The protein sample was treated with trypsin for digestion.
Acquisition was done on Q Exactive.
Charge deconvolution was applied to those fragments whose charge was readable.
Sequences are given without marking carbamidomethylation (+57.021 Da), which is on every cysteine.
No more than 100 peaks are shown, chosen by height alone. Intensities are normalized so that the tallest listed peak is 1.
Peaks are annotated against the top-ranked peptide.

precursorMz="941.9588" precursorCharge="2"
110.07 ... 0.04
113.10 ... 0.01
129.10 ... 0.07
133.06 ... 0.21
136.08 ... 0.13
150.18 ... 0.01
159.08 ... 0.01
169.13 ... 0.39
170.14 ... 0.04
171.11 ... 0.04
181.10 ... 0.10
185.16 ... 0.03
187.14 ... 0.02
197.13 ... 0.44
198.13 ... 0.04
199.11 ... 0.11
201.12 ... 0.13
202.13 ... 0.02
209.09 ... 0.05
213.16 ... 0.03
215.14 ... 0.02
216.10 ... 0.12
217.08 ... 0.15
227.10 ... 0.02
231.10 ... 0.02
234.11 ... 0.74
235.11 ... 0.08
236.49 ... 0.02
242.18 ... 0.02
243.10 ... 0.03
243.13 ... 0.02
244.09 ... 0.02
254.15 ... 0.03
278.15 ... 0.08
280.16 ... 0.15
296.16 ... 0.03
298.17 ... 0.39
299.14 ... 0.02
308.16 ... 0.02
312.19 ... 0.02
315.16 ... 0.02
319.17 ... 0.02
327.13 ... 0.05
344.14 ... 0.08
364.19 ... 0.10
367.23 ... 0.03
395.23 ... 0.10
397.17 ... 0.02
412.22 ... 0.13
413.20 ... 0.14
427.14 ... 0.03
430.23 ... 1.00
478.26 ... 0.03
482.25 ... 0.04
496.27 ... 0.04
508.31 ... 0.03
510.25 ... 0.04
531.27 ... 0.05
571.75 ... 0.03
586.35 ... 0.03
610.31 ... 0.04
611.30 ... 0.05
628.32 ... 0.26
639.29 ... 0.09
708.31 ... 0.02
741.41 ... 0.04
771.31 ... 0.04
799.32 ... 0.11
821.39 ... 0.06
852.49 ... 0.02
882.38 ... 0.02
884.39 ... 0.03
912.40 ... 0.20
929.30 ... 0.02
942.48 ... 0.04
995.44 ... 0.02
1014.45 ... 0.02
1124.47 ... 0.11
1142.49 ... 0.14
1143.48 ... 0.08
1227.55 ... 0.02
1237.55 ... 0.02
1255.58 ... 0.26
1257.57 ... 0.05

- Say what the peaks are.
  110.07 Imm-H, 133.06 y1, 169.13 internal PV-CO, 170.14 internal PV-CO isotope, 171.11 internal PT-CO, 181.10 internal PT-H2O, 185.16 a2, 187.14 internal IT-CO, 197.13 internal PV, 198.13 internal PV isotope, 199.11 internal PT, 201.12 internal VT, 202.13 internal VT isotope, 213.16 b2, 215.14 internal IT, 216.10 y2-H2O, 217.08 y2-NH3, 231.10 internal TE, 234.11 y2, 235.11 y2 isotope, 243.13 internal EL, 278.15 internal PTP-H2O, 280.16 internal TPV-H2O, 296.16 internal PTP, 298.17 internal TPV, 312.19 internal LPT, 315.16 y3-H2O, 412.22 y4-H2O, 413.20 y4-NH3, 427.14 internal CHE, 430.23 y4, 482.25 a4, 496.27 internal PTPVT, 510.25 b4, 531.27 y5, 571.75 b9++, 610.31 y6-H2O, 611.30 y6-NH3, 628.32 y6, 639.29 b5, 741.41 y7, 799.32 b6, 912.40 b7, 995.44 b8-H2O, 1124.47 b9-H2O, 1142.49 b9, 1237.55 b10-H2O, 1255.58 b10

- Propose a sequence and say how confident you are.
  * IVCHECITELPTPVTN (confidence 99%)

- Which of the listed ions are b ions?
  b2, b4, b5, b6, b7, b9 and b10.

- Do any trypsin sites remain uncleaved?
  Count: 0.

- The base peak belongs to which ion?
  The peak at m/z 430.23 is assigned to y4, which represents the last 4 residues (PVTN), charge 1+.

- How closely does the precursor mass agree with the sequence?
  The calculated m/z is 941.9555, so the error is +3.5 ppm.